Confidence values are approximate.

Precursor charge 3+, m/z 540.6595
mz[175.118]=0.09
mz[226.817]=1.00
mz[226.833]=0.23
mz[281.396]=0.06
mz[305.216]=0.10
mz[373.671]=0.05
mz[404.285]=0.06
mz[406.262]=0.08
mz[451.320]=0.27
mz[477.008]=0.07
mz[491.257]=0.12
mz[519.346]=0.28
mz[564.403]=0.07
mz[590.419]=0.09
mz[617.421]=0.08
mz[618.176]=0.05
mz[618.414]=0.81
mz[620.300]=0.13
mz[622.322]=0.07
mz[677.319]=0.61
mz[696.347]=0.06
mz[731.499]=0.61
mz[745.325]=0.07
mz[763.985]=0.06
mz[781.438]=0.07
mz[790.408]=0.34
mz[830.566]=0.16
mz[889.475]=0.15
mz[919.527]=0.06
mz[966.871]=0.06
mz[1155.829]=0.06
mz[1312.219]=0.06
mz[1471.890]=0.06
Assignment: [TMTpro]-TLVLVIGESTQR - 0.99
Chemical formula: C65[13C]7H127N17[15N]2O22; Mass error: -0.7 ppm; Explained intensity: 58%; Cleavages seen: 9 of 11; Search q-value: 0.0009
Identified fragments:
- 618.414: b3
- 731.499: b4
- 677.319: y6
- 790.408: y7
- 519.346: b2
- 830.566: b5
- 889.475: y8
- 620.300: y5
- 491.257: y4
- 305.216: intact tag
- 175.118: y1
- 590.419: a3
- 406.262: b1

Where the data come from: Enzymatic digestion was performed using trypsin. Analysis was carried out on Orbitrap Fusion Lumos.